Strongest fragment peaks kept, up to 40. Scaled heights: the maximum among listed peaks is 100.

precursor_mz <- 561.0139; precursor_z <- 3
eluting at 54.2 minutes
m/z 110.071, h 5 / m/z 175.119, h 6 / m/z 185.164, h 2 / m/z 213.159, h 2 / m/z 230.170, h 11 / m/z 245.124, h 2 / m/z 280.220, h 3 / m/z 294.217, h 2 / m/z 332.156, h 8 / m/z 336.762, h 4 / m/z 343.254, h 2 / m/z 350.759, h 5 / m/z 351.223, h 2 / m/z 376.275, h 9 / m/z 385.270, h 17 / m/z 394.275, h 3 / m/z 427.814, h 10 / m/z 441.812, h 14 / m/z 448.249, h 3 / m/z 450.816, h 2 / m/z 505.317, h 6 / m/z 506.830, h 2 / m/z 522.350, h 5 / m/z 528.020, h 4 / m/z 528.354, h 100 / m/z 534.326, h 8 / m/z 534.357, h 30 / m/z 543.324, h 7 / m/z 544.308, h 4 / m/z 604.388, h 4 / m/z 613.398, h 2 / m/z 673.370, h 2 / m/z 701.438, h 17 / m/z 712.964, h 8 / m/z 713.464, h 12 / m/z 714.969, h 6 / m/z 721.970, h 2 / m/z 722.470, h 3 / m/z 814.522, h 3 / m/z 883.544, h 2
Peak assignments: y1 = 376.275; y2 = 505.317; y3 = 604.388; y4 = 701.438; y4^2 = 351.223; y5 = 814.522; b1^2 = 294.217; b2^2 = 350.759; y6-H3PO4 = 883.544; b3-H3PO4^2 = 385.270; b4-H3PO4^2 = 441.812; p-H3PO4^3 = 528.354; cleaved tag = 230.170
Candidate sequences: {"(tmt)-K(tmt)LS(ph)LPVEK(tmt)": "very strong"}
Formula: C66[13C]12H137N13[15N]3O21P
Theoretical neutral mass: 1680.0195 Da
Error: +0.2 ppm
Intensity explained: 56%
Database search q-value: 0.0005
Measured neutral mass: 1680.020 Da

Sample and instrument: The sample material stems from Mus musculus. Experimental condition: strain: C57BL/6J; material: quadriceps muscle; extract: TiO2 phosphopeptide enrichment (acetyl-lysine flow-through); sex: female; mixed groups: young, aged, aged + Corylin, pooled reference. The digesting enzyme was trypsin. Instrument used: Orbitrap Fusion Lumos.